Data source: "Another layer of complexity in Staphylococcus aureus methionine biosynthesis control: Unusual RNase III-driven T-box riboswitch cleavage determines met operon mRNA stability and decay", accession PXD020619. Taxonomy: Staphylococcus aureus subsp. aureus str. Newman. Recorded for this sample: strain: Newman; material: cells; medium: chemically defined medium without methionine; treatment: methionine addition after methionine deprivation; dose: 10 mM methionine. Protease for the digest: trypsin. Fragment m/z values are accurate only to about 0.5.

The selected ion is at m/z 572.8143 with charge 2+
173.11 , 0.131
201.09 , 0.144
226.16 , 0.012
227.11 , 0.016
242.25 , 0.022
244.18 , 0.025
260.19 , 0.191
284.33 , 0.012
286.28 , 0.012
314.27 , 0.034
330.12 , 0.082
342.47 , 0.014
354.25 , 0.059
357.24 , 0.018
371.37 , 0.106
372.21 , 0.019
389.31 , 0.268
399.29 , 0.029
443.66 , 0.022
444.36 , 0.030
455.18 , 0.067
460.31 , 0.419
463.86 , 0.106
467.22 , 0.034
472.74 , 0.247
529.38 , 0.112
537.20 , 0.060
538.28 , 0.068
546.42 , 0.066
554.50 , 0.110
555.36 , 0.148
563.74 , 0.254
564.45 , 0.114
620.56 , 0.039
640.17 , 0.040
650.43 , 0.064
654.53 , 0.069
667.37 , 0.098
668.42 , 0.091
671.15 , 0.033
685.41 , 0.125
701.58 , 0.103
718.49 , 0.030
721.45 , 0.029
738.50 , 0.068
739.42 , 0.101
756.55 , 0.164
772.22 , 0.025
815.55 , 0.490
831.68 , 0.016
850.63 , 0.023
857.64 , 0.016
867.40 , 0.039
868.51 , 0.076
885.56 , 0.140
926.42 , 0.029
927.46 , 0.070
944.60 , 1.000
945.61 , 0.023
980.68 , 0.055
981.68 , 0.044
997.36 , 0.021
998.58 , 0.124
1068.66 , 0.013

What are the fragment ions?
173.11 (a(2)), 201.09 (b(2)), 242.25 (y(2)-H2O), 260.19 (y(2)), 330.12 (b(3)), 371.37 (y(3)-H2O), 389.31 (y(3)), 444.36 (b(4)), 460.31 (y(4)), 463.86 (y(8)-H2O²⁺), 472.74 (y(8)²⁺), 529.38 (y(9)²⁺), 554.50 (b(5)-H2O), 555.36 (b(5)-NH3 or y(5)-H2O), 563.74 (precursor-H2O²⁺), 667.37 (b(6)-H2O), 685.41 (b(6)), 701.58 (y(6)), 738.50 (b(7)-H2O), 739.42 (b(7)-NH3), 756.55 (b(7)), 815.55 (y(7)), 867.40 (b(8)-H2O), 868.51 (b(8)-NH3), 885.56 (b(8)), 926.42 (y(8)-H2O), 927.46 (y(8)-NH3), 944.60 (y(8)), 945.61 (y(8)+i), 980.68 (b(9)-H2O), 998.58 (b(9))

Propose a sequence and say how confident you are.
SLENQLAELK
Estimated confidence: confident

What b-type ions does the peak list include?
b2, b3, b4, b6, b7, b8 and b9.

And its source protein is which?
Uncharacterized protein (NWMN_2160, A0A0H3KI87), residues 2 to 11.

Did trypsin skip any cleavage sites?
Missed cleavages: none.